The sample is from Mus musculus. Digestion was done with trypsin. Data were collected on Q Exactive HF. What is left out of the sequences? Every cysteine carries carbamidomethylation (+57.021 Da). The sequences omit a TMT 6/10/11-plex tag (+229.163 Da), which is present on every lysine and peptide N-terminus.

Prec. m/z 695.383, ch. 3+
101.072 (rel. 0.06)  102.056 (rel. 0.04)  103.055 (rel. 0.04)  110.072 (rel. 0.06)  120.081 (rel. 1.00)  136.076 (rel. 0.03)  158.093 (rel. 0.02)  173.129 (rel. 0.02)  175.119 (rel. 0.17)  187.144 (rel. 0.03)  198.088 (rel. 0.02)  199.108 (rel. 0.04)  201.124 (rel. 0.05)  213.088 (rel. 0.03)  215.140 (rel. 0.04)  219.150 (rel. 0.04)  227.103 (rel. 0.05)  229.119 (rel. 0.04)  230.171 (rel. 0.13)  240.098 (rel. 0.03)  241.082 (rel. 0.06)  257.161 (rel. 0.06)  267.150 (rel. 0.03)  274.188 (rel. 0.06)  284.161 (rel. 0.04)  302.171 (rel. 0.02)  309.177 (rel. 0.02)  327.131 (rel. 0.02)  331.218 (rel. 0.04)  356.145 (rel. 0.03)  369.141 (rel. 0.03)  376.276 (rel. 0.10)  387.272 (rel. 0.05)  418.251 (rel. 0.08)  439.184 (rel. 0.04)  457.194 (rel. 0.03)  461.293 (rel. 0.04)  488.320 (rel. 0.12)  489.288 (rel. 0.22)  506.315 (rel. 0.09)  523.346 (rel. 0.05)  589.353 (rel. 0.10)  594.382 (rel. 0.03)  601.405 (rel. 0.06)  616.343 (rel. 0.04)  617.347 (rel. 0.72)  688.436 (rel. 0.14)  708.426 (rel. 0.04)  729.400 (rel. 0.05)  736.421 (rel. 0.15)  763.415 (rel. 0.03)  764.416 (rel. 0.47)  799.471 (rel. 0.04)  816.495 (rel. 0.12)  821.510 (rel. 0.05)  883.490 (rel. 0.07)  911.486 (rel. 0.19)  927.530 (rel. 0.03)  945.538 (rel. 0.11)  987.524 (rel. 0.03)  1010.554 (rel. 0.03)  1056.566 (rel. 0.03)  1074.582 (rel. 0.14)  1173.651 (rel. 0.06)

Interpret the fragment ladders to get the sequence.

Since the precursor at m/z 695.383 has charge 3+, its neutral mass is 2083.127 Da.

y fragments, read from the C-terminus, starting with one water and one proton (19.018):
y1 175.119: +156.101 = R
y2 274.188: +99.069 = V
y3 387.272: +113.084 = L/I
y4 488.320: +101.048 = T
y5 601.405: +113.085 = L/I
y6 688.436: +87.031 = S
y7 816.495: +128.059 = Q
y8 945.538: +129.043 = E
y9 1074.582: +129.044 = E
y10 1173.651: +99.069 = V
Subtract the last y ion from the whole peptide (MH+): 910.48 = a stretch that the mass alone does not identify

b series, N-terminal residue first, counted from a proton (1.007):
b1 331.218: +330.211 = T with the terminal +229.16
b2 418.251: +87.033 = S
b3 489.288: +71.037 = A
b4 617.347: +128.059 = Q
b5 764.416: +147.069 = F
b6 911.486: +147.070 = F
b7 1010.554: +99.068 = V

The matched peptide reads TSAQFFVEEQSITIVR and has a calculated mass of 2083.115 Da. The ladders do not distinguish L from I.

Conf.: 0.99
Fragment matches: 175.119: y1, 274.188: y2, 387.272: y3, 488.320: y4, 601.405: y5, 688.436: y6, 816.495: y7, 945.538: y8, 1074.582: y9, 1173.651: y10, 331.218: b1, 418.251: b2, 489.288: b3, 617.347: b4, 764.416: b5, 911.486: b6, 1010.554: b7, 158.093: y1-17, 257.161: y2-17, 799.471: y7-17, 927.530: y8-18, 1056.566: y9-18, 461.293: a3, 589.353: a4, 736.421: a5, 883.490: a6, 173.129: int. SI-28, 187.144: int. IT-28, 201.124: int. SI, 215.140: int. IT, 229.119: int. VE, 284.161: int. SIT-18, 302.171: int. SIT, 101.072: imm(Q), 102.056: imm(E), 120.081: imm(F), 230.171: cleaved tag